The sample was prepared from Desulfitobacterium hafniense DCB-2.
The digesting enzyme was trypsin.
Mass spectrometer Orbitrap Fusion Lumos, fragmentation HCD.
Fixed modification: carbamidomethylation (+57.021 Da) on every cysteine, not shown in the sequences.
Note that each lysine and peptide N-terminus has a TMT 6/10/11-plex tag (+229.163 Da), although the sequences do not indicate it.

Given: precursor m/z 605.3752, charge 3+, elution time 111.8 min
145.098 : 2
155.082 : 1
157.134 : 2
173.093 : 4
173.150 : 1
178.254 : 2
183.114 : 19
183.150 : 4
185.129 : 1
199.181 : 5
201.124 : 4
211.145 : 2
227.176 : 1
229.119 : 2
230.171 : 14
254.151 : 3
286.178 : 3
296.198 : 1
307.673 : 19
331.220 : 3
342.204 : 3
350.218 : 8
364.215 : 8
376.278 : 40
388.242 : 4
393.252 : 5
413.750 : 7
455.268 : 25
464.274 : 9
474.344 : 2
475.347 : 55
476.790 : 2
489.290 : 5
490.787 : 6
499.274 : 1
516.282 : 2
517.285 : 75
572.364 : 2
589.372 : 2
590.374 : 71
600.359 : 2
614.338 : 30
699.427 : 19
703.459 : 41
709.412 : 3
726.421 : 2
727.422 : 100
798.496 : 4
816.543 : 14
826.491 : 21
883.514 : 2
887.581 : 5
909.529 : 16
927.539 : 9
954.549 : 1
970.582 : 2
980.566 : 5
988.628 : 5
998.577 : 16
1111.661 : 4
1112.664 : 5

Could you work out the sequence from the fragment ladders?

Charge 3+ and m/z 605.3752 put the neutral mass of the precursor at 1813.104 Da.

The y ions, taken from the C-terminus, build up from water plus a proton (19.018):
y1 376.278: +357.260 = K(+229.16)
y2 475.347: +99.069 = V
y3 590.374: +115.027 = D
y4 703.459: +113.085 = L/I
y5 816.543: +113.084 = L/I
y6 887.581: +71.038 = A
y7 988.628: +101.047 = T
Final y -> MH+: 825.48 = a gap that this step does not resolve

Reading the b ions from the N-terminus, with a proton (1.007) as the start:
b1 331.220: +330.213 = T with the terminal +229.16
b2 388.242: +57.022 = G
b3 517.285: +129.043 = E
b4 614.338: +97.053 = P
b5 727.422: +113.084 = L/I
b6 826.491: +99.069 = V
b7 927.539: +101.048 = T
b8 998.577: +71.038 = A
b9 1111.661: +113.084 = L/I

The matching sequence is TGEPIVTALIDVK, which has a calculated mass of 1813.097 Da. Telling L from I takes more than these masses.

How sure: very high
Labelled peaks:
145.10,int. TA-CO
155.08,int. TA-H2O
157.13,int. AL-CO
173.09,int. TA
183.11,int. VT-H2O
183.15,int. PI-CO
185.13,int. AL
199.18,int. LI-CO
201.12,int. VT
211.15,int. PI
227.18,int. LI
229.12,int. ID
230.17,intact tag
286.18,int. TAL
331.22,b1
342.20,int. LID
376.28,y1
388.24,b2
475.35,y2
489.29,a3
499.27,b3-H2O
517.29,b3
572.36,y3-H2O
590.37,y3
614.34,b4
699.43,a5
703.46,y4
709.41,b5-H2O
727.42,b5
798.50,a6
816.54,y5
826.49,b6
887.58,y6
909.53,b7-H2O
927.54,b7
970.58,a8
980.57,b8-H2O
988.63,y7
998.58,b8
1111.66,b9
1112.66,b9 isotope